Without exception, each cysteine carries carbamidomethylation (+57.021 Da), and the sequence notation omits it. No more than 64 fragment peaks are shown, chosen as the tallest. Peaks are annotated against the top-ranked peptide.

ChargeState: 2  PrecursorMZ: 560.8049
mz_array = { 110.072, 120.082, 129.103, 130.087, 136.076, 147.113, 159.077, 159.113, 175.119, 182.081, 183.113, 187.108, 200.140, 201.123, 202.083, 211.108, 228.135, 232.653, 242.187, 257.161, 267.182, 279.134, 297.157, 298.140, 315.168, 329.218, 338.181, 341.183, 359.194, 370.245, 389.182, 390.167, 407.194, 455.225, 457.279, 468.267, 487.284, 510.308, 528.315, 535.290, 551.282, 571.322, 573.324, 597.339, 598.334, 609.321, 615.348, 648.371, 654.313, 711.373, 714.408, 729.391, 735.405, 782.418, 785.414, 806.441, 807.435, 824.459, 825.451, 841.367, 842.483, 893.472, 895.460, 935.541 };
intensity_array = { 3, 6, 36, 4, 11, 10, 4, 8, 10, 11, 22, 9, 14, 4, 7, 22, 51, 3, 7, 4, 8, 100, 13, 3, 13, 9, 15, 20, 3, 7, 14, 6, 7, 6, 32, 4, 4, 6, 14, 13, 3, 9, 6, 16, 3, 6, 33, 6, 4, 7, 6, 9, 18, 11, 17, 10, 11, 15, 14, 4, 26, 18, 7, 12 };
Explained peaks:
| m/z | ion |
|---|---|
| 182.081 | y1 +Y |
| 279.134 | y2 +P |
| 407.194 | y3 +Q |
| 535.290 | y4 +K |
| 648.371 | y5 +L |
| 735.405 | y6 +S |
| 806.441 | y7 +A |
| 893.472 | y8 +S |
| 228.135 | b2 +LN |
| 315.168 | b3 +S |
| 714.408 | b7 |
| 842.483 | b8 +Q |
| 389.182 | y3-H2O |
| 390.167 | y3-NH3 |
| 211.108 | b2-NH3 |
| 297.157 | b3-H2O |
| 298.140 | b3-NH3 |
| 455.225 | b5-H2O |
| 824.459 | b8-H2O |
| 825.451 | b8-NH3 |
| 200.140 | a2 |
| 159.077 | int. SA |
| 183.113 | int. SL-H2O |
| 201.123 | int. SL |
| 202.083 | int. NS |
| 242.187 | int. LK |
| 257.161 | int. KQ |
| 329.218 | int. SLK |
| 359.194 | int. SASL |
| 370.245 | int. LKQ |
| 457.279 | int. SLKQ |
| 136.076 | Imm-Y |
Peptide candidates:
  LNSASLKQPY, 99%
Modified residues: none | Calculated mass: 1119.5924 Da | Mass error: +2.5 ppm | Cleavages seen: 8 of 9 | Source protein: Complement decay-accelerating factor (CD55, P08174)

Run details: Material from Homo sapiens was analysed. Fragmentation technique: HCD.